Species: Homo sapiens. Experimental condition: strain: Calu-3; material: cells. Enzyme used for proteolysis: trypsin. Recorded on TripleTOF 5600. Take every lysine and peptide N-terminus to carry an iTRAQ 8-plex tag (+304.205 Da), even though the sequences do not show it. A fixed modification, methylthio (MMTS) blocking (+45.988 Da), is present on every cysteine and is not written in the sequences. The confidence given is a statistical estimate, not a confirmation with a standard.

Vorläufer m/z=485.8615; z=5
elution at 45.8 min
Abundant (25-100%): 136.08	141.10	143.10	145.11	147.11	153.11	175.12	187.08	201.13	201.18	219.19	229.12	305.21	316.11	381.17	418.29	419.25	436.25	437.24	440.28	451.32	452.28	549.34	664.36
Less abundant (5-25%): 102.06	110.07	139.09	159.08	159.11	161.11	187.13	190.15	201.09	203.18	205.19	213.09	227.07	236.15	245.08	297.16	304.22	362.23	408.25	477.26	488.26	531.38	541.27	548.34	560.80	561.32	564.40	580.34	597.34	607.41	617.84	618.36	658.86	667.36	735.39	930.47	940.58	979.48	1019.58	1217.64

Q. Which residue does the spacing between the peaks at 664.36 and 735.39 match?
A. Spacing 71.03 -> alanine (A), residue mass 71.04.

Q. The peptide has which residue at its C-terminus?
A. K = lysine.

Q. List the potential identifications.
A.
1. MLDAEDIVNTARPDEK (0.99)

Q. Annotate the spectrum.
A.
  305.21 whole tag
  316.11 internal-DAE
  408.25 a1
  436.25 b1
  451.32 y1
  549.34 b2
  617.84 y8++
  658.86 y9-NH3++
  664.36 b3
  667.36 y9++
  735.39 b4
  930.47 y14-NH3++
  979.48 b6
  1019.58 y6
  1217.64 y8-NH3

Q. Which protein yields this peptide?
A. Alpha-actinin-4 (ACTN4, O43707), residues 240 to 255.